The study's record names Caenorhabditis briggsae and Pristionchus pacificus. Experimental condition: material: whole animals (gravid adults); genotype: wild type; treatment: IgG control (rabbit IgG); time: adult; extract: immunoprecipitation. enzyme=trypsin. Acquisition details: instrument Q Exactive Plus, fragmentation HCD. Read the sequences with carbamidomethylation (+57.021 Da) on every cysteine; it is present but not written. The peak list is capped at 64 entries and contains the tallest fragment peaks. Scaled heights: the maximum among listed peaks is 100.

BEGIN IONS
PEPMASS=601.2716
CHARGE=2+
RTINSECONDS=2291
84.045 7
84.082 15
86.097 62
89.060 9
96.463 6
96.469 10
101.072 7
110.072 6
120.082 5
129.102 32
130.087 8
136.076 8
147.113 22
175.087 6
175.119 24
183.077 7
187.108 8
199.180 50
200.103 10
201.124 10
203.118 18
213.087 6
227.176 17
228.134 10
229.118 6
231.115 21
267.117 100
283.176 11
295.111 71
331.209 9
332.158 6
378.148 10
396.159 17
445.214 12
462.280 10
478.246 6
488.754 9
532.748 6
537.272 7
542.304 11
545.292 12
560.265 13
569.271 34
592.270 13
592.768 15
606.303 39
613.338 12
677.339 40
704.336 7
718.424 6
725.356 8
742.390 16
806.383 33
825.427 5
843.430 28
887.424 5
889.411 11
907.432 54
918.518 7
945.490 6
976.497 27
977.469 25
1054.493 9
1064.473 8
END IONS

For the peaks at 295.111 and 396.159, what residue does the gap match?
The observed gap, 101.048, agrees with the residue mass of threonine (T), 101.048.

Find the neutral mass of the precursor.
The calculation (m/z − 1.00728) × 2 returns 1200.529 Da.

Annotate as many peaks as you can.
84.045 is immonium E-H2O | 120.082 is immonium F | 175.119 is y1 | 200.103 is int AGA | 231.115 is b2-CH4SO | 267.117 is a2 | 295.111 is b2 | 331.209 is y3 | 332.158 is b3-CH4SO | 378.148 is b3-H2O | 396.159 is b3 | 445.214 is y9-H2O²⁺ | 478.246 is y4 | 542.304 is y6-CH4SO | 569.271 is prec-CH4SO²⁺ | 592.270 is prec-H2O²⁺ | 592.768 is prec-H2O²⁺+i | 606.303 is y6 | 613.338 is y7-CH4SO | 677.339 is y7 | 742.390 is y8-CH4SO | 806.383 is y8 | 843.430 is y9-CH4SO | 907.432 is y9 | 1054.493 is y10

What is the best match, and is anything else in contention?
{"M[Oxidation]FTEAGAM[Oxidation]GVR": "99%"}